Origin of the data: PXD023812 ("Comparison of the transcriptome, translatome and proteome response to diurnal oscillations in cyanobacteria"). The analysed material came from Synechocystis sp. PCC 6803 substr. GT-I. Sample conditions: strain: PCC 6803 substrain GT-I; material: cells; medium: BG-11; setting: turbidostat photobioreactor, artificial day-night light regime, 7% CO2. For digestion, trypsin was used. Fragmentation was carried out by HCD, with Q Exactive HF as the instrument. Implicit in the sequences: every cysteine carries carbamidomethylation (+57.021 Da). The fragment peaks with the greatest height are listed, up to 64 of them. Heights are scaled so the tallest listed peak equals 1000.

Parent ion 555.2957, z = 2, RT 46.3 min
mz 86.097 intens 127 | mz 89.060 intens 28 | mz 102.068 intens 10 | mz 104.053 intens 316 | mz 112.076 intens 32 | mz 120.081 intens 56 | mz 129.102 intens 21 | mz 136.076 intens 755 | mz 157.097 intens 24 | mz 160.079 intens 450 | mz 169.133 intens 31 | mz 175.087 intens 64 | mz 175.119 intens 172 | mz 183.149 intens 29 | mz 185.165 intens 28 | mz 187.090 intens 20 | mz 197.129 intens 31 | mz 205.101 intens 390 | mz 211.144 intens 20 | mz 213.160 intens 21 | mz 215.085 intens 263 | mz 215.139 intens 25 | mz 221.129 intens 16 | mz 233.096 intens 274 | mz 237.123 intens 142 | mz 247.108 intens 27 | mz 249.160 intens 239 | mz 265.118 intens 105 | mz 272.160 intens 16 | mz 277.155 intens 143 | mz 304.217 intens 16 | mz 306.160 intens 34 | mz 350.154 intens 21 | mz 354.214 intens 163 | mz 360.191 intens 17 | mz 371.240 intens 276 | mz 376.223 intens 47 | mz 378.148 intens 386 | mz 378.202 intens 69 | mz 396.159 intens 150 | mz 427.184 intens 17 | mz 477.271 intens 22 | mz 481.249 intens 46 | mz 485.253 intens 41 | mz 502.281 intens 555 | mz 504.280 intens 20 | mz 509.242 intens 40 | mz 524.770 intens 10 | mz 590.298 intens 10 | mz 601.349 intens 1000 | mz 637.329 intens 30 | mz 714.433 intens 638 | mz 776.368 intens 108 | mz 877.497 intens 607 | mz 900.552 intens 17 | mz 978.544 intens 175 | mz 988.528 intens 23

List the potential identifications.
MTYLVMPVR
Est. probability: 0.99
Lower-ranked matches: n/a

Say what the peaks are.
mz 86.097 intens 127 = imm. L/I | mz 89.060 intens 28 = ? | mz 102.068 intens 10 = ? | mz 104.053 intens 316 = imm. M | mz 112.076 intens 32 = ? | mz 120.081 intens 56 = ? | mz 129.102 intens 21 = ? | mz 136.076 intens 755 = imm. Y | mz 157.097 intens 24 = ? | mz 160.079 intens 450 = ? | mz 169.133 intens 31 = internal PV-CO | mz 175.087 intens 64 = ? | mz 175.119 intens 172 = y1 | mz 183.149 intens 29 = ? | mz 185.165 intens 28 = internal LV-CO | mz 187.090 intens 20 = ? | mz 197.129 intens 31 = internal PV | mz 205.101 intens 390 = a2 | mz 211.144 intens 20 = ? | mz 213.160 intens 21 = internal LV | mz 215.085 intens 263 = b2-H2O | mz 215.139 intens 25 = ? | mz 221.129 intens 16 = ? | mz 233.096 intens 274 = b2 | mz 237.123 intens 142 = internal TY-CO | mz 247.108 intens 27 = internal TY-H2O | mz 249.160 intens 239 = internal YL-CO | mz 265.118 intens 105 = internal TY | mz 272.160 intens 16 = ? | mz 277.155 intens 143 = internal YL | mz 304.217 intens 16 = ? | mz 306.160 intens 34 = ? | mz 350.154 intens 21 = ? | mz 354.214 intens 163 = y3-NH3 | mz 360.191 intens 17 = internal TYL-H2O | mz 371.240 intens 276 = y3 | mz 376.223 intens 47 = internal YLV | mz 378.148 intens 386 = b3-H2O | mz 378.202 intens 69 = internal TYL | mz 396.159 intens 150 = b3 | mz 427.184 intens 17 = ? | mz 477.271 intens 22 = internal TYLV | mz 481.249 intens 46 = a4 | mz 485.253 intens 41 = y4-NH3 | mz 502.281 intens 555 = y4 | mz 504.280 intens 20 = ? | mz 509.242 intens 40 = b4 | mz 524.770 intens 10 = ? | mz 590.298 intens 10 = b5-H2O | mz 601.349 intens 1000 = y5 | mz 637.329 intens 30 = ? | mz 714.433 intens 638 = y6 | mz 776.368 intens 108 = ? | mz 877.497 intens 607 = y7 | mz 900.552 intens 17 = ? | mz 978.544 intens 175 = y8 | mz 988.528 intens 23 = ?

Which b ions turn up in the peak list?
b2, b3 and b4.

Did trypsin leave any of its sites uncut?
Zero.

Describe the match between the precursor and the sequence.
Calc. m/z 555.2959, error -0.4 ppm.

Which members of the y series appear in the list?
y1, y3, y4, y5, y6, y7 and y8.